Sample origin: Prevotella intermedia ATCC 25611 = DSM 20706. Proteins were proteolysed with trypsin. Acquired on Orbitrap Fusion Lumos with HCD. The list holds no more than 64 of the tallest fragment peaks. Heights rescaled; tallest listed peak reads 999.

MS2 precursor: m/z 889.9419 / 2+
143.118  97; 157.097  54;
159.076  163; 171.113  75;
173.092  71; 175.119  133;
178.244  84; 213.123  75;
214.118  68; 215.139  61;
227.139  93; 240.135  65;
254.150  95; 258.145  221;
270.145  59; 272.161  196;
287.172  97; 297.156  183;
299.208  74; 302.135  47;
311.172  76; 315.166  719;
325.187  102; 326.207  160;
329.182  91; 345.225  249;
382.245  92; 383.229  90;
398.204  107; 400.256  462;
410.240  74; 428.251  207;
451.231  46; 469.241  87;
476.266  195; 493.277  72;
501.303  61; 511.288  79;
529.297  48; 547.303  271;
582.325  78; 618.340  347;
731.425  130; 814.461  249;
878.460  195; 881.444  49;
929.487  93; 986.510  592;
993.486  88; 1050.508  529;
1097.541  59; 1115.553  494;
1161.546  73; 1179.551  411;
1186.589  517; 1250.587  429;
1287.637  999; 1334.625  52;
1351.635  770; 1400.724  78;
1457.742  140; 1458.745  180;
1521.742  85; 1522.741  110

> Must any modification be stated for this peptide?
Yes, the peptide bears oxidation on M11.

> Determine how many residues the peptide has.
A total of 18 residues.

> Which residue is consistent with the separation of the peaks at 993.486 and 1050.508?
Measured gap 57.022 versus residue mass 57.021: a match to glycine (G).

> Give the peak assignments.
175.119: y1, 345.225: y3, 476.266: y4, 547.303: y5, 618.340: y6, 731.425: y7, 878.460: y8, 993.486: y9, 1050.508: y10, 1179.551: y11, 1250.587: y12, 1351.635: y13, 1521.742: y15, 159.076: b2, 258.145: b3, 315.166: b4, 428.251: b5, 529.297: b6, 1161.546: b12, 814.461: y8-CH4SO, 929.487: y9-CH4SO, 986.510: y10-CH4SO, 1115.553: y11-CH4SO, 1186.589: y12-CH4SO, 1287.637: y13-CH4SO, 1400.724: y14-CH4SO, 1457.742: y15-CH4SO, 240.135: b3-H2O, 297.156: b4-H2O, 410.240: b5-H2O, 511.288: b6-H2O, 582.325: b7-H2O, 1097.541: b12-CH4SO, 287.172: a4, 400.256: a5, 501.303: a6, 143.118: int GI-CO, 157.097: int GV, 171.113: int GI, 173.092: int TA, 214.118: int GVG, 215.139: int IT, 254.150: int GIT-H2O, 272.161: int GIT, 302.135: int TAE, 1458.745: y15-CH4SO+i, 1522.741: y15+i

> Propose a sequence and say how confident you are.
- TGVGITAEGDM[+15.9949]IAAMGLR [confident]